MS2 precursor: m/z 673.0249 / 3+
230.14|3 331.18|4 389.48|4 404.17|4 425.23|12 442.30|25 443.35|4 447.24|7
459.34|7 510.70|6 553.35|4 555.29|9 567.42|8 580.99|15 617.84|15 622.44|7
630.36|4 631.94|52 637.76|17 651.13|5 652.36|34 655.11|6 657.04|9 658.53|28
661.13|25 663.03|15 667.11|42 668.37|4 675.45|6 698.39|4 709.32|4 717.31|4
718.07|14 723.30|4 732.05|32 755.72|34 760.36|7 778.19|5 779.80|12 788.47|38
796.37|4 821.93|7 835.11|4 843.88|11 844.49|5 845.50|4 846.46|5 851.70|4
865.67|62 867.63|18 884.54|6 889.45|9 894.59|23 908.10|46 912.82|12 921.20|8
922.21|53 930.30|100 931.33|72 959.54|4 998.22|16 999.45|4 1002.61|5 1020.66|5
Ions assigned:
442.30  y4
555.29  y5
755.72  y7
655.11  y12^2
698.39  y13^2
843.88  y15^2
331.18  b1
459.34  b2
622.44  b3
709.32  b4
796.37  b5
867.63  b6
631.94  b9^2
675.45  b10^2
732.05  b11^2
788.47  b12^2
865.67  b14^2
922.21  b15^2
779.80  y14^2 or b12-H2O^2
667.11  precursor-H2O^3
443.35  y4+i
Shortlist:
1) (tmt)-TQYSSAMLESLLPGIR with a sodium ion in place of a proton (+21.982 Da) (unlocalised) - high, 90%
Protein: Puromycin-sensitive aminopeptidase (NPEPPS, P55786); Taxon: Homo sapiens; Precursor neutral mass: 2016.053 Da

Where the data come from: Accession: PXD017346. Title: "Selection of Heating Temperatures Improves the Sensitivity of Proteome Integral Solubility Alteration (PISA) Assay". Sample source (organism): Homo sapiens. The sample: material: cell line lysate. Proteins were proteolysed with trypsin. How were the spectra acquired? On Orbitrap Fusion, using CID. Fragment tolerance: 0.5 m/z.